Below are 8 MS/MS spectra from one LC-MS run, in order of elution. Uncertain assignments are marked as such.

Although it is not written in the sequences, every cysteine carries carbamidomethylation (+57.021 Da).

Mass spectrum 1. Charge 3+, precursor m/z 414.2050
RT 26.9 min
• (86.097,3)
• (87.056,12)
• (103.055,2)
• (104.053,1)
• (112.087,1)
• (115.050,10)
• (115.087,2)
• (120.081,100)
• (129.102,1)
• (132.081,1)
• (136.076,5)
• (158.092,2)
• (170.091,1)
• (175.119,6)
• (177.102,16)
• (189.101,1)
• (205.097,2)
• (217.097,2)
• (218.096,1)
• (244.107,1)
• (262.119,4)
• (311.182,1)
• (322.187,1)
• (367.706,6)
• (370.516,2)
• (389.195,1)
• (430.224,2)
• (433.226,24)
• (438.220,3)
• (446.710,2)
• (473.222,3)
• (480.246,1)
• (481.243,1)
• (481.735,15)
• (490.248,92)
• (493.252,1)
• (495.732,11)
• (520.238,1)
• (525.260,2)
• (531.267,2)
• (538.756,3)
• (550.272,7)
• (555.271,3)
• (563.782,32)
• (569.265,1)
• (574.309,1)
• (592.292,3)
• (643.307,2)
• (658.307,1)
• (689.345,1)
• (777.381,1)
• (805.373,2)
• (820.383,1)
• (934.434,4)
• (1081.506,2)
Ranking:
  GGFNMR[+28.0313]GGNFR, probability 0.90
Modifications: dimethylation on R6 | Chemical formula: C53H81N19O14S | Error: +0.0 ppm | Measured neutral mass: 1239.593 Da
Marked peaks:
y1: 175.119
y2: 322.187
y4: 493.252
y5: 550.272
y6²⁺: 367.706
y7²⁺: 433.226
y8²⁺: 490.248
y9²⁺: 563.782
y10²⁺: 592.292
b2: 115.050
b3: 262.119
b8: 805.373
y1-NH3: 158.092
y8-NH3²⁺: 481.735
y9-NH3²⁺: 555.271
b3-H2O: 244.107
a2: 87.056
a8: 777.381
int(GF-CO): 177.102
int(GF): 205.097
int(NMR[+28.0313]): 430.224
M immonium: 104.053
R-NH3 immonium: 112.087
F immonium: 120.081

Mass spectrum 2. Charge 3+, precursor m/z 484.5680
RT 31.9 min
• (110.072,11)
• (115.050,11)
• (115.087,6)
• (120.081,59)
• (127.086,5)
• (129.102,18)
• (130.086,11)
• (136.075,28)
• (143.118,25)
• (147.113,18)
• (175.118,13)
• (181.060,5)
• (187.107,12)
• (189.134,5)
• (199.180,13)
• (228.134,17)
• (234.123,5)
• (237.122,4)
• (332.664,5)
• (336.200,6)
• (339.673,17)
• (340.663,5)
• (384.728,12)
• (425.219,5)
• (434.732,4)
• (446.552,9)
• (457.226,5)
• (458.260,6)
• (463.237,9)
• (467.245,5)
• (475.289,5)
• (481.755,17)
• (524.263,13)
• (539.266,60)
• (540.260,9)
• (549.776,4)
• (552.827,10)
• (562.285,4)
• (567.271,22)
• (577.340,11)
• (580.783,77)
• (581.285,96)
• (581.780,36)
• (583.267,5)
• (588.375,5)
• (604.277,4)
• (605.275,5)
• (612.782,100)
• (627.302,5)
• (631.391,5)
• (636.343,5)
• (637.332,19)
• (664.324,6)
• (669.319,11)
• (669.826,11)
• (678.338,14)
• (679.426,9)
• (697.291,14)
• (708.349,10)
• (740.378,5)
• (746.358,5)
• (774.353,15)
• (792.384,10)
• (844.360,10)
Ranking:
  GGLM[+15.9949]DR[+14.0157]GGPGGMFR[+14.0157], probability 0.90
Modifications: oxidation on M4, methylation on R6 and methylation on R14 | Chemical formula: C60H98N20O18S2 | Error: +0.8 ppm | Measured neutral mass: 1450.682 Da
Marked peaks:
y1: 189.134
y2: 336.200
y3: 467.245
y3²⁺: 234.123
y4: 524.263
y5: 581.285
y6: 678.338
y6²⁺: 339.673
y8: 792.384
y9²⁺: 481.755
y10²⁺: 539.266
y11²⁺: 612.782
y12²⁺: 669.319
y12³⁺: 446.552
b2: 115.050
b3: 228.134
b8: 774.353
y11-CH4SO²⁺: 580.783
y11-NH3²⁺: 604.277
a8: 746.358
parent-CH4SO³⁺: 463.237
F immonium: 120.081
y12²⁺ iso1: 669.826

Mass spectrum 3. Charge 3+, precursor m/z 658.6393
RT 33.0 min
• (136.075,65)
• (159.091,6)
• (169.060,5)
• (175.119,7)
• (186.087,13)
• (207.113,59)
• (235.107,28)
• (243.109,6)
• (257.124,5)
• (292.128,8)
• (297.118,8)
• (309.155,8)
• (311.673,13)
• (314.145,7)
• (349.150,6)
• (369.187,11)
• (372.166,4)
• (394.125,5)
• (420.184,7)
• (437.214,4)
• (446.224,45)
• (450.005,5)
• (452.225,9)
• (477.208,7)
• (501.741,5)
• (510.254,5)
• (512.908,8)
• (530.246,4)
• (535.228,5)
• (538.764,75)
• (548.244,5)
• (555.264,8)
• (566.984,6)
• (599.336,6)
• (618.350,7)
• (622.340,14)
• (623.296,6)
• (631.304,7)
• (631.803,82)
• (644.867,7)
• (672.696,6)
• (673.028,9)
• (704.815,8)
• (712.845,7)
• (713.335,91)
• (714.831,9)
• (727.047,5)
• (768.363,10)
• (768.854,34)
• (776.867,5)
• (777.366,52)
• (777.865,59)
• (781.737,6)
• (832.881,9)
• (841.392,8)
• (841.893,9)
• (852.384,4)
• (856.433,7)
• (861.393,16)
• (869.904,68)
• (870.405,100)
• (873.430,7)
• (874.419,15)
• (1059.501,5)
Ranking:
  AYGQQYWGQP[+15.9949]GNRGGYR, probability 0.30
  AYGQQYW[+15.9949]GQPGNRGGYR, probability 0.05
  none of these, probability 0.65
Same sequence; the site is what is uncertain.
Measured neutral mass: 1972.896 Da
Marked peaks (first sequence):
y1: 175.119
y4: 452.225
y13²⁺: 777.865
y14²⁺: 841.893
y15²⁺: 870.405
b2: 235.107
b3: 292.128
b4: 420.184
b5: 548.244
a2: 207.113
int(GQQ): 314.145
int(YGQ): 349.150
int(WGQ): 372.166
int(YGQQ): 477.208
int(QYWG): 535.228
int(P[+15.9949]GNRGG): 555.264
Y immonium: 136.075
W immonium: 159.091

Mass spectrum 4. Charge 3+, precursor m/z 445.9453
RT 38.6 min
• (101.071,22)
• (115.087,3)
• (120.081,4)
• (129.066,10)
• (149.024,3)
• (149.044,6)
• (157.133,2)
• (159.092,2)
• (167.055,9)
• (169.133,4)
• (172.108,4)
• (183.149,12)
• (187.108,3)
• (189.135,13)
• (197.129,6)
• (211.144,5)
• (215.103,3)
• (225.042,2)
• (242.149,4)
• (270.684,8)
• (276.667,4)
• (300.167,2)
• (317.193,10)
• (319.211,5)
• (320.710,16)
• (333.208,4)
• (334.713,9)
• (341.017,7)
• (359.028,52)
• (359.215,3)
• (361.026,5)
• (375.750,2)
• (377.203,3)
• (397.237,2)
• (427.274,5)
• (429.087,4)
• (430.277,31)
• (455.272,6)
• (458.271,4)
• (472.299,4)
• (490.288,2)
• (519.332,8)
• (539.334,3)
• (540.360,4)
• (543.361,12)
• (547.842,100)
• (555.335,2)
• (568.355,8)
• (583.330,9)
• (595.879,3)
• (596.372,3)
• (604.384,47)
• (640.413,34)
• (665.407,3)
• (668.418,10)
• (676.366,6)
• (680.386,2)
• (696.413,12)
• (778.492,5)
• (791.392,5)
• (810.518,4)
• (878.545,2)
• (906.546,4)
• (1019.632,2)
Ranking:
  GAIGGR[+14.0157]GLPIIQR[+14.0157], probability 0.85
  none of these, probability 0.15
Modifications: methylation on R6 and methylation on R13 | Chemical formula: C59H106N20O15 | Error: -0.4 ppm | Measured neutral mass: 1334.814 Da
Marked peaks:
y1: 189.135
y2: 317.193
y3: 430.277
y4: 543.361
y5: 640.413
y5²⁺: 320.710
y7: 810.518
y9²⁺: 519.332
y10²⁺: 547.842
y11²⁺: 604.384
b2: 129.066
b3: 242.149
b7: 583.330
b8: 696.413
b9²⁺: 397.237
b10: 906.546
b11: 1019.632
y1-NH3: 172.108
y2-NH3: 300.167
y10-NH3²⁺: 539.334
a2: 101.071
a7: 555.335
parent²⁺: 668.418
int(LP-CO): 183.149
int(LP): 211.144

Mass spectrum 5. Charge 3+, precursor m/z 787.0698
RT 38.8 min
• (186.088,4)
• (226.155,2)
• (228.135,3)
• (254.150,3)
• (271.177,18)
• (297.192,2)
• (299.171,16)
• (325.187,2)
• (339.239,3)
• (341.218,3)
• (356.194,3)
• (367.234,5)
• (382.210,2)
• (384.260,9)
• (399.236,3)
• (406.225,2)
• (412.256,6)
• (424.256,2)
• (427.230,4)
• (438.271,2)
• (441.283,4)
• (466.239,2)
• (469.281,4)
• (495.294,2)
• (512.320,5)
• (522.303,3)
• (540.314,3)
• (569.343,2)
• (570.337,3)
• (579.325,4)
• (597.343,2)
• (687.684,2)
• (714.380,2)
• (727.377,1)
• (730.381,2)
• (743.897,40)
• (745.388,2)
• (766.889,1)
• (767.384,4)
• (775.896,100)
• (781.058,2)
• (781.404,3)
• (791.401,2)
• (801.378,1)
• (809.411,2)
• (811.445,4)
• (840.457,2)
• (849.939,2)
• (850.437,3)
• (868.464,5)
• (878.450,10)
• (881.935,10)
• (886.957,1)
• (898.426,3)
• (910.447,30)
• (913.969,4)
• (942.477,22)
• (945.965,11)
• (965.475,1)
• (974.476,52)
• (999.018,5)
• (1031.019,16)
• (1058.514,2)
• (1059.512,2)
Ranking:
  AGGLLGAGPDPR[+14.0157]GGGPM[+15.9949]GPGSGPNLR[+14.0157], probability 0.35
  none of these, probability 0.65
Measured neutral mass: 2358.188 Da
Marked peaks:
y5: 570.337
y8: 811.445
y8²⁺: 406.225
y9: 868.464
y15²⁺: 727.377
y16²⁺: 775.896
y18²⁺: 881.935
y19²⁺: 910.447
y20²⁺: 945.965
y21²⁺: 974.476
y22²⁺: 1031.019
b3: 186.088
b4: 299.171
b5: 412.256
b6: 469.281
b7: 540.314
b10: 809.411
y3-NH3: 399.236
y16-CH4SO²⁺: 743.897
y16-H2O²⁺: 766.889
y16-NH3²⁺: 767.384
y18-CH4SO²⁺: 849.939
y19-CH4SO²⁺: 878.450
y20-CH4SO²⁺: 913.969
y21-CH4SO²⁺: 942.477
y21-H2O²⁺: 965.475
y22-CH4SO²⁺: 999.018
b7-H2O: 522.303
b8-H2O: 579.325
b10-H2O: 791.401
a4: 271.177
a5: 384.260
a6: 441.283
a7: 512.320
parent-H2O³⁺: 781.058
int(NL): 228.135
int(PNL): 325.187
int(GGLL): 341.218
int(GPNL): 382.210
y18-CH4SO²⁺ iso1: 850.437

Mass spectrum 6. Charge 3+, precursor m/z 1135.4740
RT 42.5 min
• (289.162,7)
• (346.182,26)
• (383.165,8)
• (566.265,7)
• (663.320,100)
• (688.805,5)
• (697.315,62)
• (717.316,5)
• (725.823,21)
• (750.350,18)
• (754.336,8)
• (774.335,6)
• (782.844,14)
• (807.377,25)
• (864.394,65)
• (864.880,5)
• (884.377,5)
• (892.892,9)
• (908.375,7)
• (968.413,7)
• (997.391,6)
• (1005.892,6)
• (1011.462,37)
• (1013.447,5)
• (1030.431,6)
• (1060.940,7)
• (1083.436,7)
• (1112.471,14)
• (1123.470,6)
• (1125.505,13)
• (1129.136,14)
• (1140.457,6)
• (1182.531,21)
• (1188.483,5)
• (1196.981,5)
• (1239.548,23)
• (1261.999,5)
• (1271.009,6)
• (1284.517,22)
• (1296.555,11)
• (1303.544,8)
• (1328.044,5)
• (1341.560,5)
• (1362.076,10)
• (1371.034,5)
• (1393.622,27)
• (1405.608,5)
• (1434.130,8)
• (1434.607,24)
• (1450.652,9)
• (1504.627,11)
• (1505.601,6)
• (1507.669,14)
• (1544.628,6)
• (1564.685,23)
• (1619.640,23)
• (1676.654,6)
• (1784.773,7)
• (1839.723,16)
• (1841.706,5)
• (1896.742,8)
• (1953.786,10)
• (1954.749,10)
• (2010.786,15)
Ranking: not identified
Measured neutral mass: 3403.400 Da

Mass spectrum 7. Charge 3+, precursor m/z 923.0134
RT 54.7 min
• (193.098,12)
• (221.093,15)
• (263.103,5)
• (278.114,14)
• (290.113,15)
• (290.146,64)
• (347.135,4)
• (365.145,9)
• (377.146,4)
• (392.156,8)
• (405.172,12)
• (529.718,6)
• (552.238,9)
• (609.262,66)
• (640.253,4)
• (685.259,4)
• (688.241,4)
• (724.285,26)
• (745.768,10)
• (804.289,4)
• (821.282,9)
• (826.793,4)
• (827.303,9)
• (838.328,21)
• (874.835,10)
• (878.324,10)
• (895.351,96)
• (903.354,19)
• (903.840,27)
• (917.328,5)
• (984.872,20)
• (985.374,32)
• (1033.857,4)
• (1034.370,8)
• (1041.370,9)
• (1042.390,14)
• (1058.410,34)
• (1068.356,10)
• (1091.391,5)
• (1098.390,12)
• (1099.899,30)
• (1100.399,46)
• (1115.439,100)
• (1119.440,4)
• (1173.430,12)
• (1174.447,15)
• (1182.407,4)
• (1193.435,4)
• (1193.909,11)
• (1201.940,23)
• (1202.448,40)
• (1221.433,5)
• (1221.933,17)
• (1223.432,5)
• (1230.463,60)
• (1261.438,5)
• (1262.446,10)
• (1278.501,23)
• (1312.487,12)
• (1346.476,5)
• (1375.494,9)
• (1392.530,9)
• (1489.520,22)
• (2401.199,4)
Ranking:
  GSYGGFDDYGGYNNYGYGNDGFDDR plus a sodium ion in place of a proton (+21.982 Da), site not determined, probability 0.90
Measured neutral mass: 2766.018 Da
Marked peaks:
y2: 290.146
y3: 405.172
y4: 552.238
y5: 609.262
y6: 724.285
y7: 838.328
y8: 895.351
y9: 1058.410
y9²⁺: 529.718
y10: 1115.439
y11: 1278.501
y12: 1392.530
y18²⁺: 1042.390
y19²⁺: 1099.899
y20²⁺: 1173.430
y21²⁺: 1201.940
y22²⁺: 1230.463
b4: 365.145
b8: 821.282
b10: 1041.370
b11: 1098.390
b12: 1261.438
b13: 1375.494
b14: 1489.520
y8-NH3: 878.324
y18-NH3²⁺: 1033.857
y19-NH3²⁺: 1091.391
y21-NH3²⁺: 1193.435
y22-H2O²⁺: 1221.433
y22-NH3²⁺: 1221.933
y24-H2O²⁺: 1346.476
b3-H2O: 290.113
b4-H2O: 347.135
parent-NH3³⁺: 917.328
int(YG-CO): 193.098
int(YG): 221.093
int(FD): 263.103
int(YN): 278.114
int(GGFD): 377.146
int(YNN): 392.156
y19²⁺ iso1: 1100.399
y21²⁺ iso1: 1202.448

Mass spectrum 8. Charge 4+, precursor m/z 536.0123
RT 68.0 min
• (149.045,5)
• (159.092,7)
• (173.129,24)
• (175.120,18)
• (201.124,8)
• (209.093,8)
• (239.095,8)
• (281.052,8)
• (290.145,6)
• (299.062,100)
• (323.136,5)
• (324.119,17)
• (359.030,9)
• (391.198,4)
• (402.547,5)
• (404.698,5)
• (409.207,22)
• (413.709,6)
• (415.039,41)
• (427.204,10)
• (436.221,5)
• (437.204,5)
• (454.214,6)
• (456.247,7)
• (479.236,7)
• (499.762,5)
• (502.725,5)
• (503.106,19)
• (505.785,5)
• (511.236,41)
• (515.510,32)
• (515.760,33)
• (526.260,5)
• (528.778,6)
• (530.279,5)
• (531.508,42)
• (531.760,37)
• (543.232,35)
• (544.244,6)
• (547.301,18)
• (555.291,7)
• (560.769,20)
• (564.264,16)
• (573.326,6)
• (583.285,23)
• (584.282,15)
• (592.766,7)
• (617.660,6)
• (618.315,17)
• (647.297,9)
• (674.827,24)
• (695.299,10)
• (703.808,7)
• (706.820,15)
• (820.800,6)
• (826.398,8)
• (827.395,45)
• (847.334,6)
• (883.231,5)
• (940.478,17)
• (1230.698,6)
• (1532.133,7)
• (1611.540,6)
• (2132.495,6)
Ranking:
  QPDLFKDIVNM[+31.9898]LMHHDR, probability 0.90
Modifications: dioxidation on M11 | Chemical formula: C92H145N27O28S2 | Error: +0.3 ppm | Measured neutral mass: 2140.020 Da
Marked peaks:
y1: 175.120
y2: 290.145
y3: 427.204
y4: 564.264
y5: 695.299
y6²⁺: 404.698
y8²⁺: 543.232
y9²⁺: 592.766
y11²⁺: 706.820
b2-NH3: 209.093
b3-H2O: 323.136
b3-NH3: 324.119
b4-H2O: 436.221
b4-NH3: 437.204
b5-H2O: 583.285
b7-H2O: 826.398
b7-NH3: 827.395
b7-H2O²⁺: 413.709
b8-NH3: 940.478
parent-H2O⁴⁺: 531.508
parent-NH3⁴⁺: 531.760
int(FKD): 391.198

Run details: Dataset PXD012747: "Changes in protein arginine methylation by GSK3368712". Biological source: Homo sapiens. The proteins were cleaved with trypsin. The data were collected using HCD fragmentation.